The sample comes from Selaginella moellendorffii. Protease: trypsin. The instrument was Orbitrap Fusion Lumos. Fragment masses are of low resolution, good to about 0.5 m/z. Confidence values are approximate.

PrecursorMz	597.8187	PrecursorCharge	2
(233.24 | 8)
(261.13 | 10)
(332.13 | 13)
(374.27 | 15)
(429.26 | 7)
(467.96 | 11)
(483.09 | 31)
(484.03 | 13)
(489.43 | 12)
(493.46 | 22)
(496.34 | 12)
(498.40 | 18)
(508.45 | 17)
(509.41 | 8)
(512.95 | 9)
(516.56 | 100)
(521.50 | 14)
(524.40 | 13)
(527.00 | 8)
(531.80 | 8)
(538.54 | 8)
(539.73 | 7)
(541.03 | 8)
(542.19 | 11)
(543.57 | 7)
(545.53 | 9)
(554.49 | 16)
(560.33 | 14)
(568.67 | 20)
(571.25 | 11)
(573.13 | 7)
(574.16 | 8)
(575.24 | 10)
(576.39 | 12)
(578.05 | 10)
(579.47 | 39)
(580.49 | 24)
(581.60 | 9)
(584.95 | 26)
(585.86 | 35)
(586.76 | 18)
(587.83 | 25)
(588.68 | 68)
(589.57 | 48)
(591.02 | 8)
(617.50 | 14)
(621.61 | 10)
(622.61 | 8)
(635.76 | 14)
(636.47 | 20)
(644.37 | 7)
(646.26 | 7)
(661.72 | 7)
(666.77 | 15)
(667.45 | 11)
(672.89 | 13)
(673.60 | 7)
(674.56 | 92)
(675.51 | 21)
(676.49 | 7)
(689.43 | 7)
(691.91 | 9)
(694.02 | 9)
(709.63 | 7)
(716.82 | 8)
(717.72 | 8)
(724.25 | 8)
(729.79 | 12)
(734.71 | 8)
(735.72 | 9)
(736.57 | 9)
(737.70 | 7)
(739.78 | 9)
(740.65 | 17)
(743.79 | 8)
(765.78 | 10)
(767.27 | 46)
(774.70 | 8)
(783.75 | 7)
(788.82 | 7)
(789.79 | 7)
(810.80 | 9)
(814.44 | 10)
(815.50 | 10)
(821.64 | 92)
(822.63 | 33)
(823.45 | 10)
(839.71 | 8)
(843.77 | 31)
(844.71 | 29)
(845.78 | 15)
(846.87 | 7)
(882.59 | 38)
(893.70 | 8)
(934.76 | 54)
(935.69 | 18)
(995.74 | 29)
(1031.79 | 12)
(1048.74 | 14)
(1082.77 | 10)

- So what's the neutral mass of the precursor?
  Computed: 1193.623 Da. Method: (m/z − 1.00728) × 2.

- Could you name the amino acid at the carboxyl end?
  Lysine, symbol K.

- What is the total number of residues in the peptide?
  Number of residues: 10.

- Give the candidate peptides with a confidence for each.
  {"YPLFGGWQVK": "high, 99%"}

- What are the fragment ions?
  516.56 -> y9^2, 821.64 -> y7, 674.56 -> y6, 588.68 -> prec-18^2, 934.76 -> y8, 822.63 -> y7 13C, 493.46 -> a4, 675.51 -> y6 13C, 935.69 -> y8 13C, 374.27 -> b3 or y3, 521.50 -> b4, 617.50 -> y5 or b6-18, 1048.74 -> b9, 560.33 -> y4 or b5-18, 1031.79 -> y9, 467.96 -> y8^2, 261.13 -> b2, 233.24 -> a2, 543.57 -> y4-17

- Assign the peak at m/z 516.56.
  Identity of m/z 516.56: y9^2 - the last 9 residues (PLFGGWQVK), charge 2+.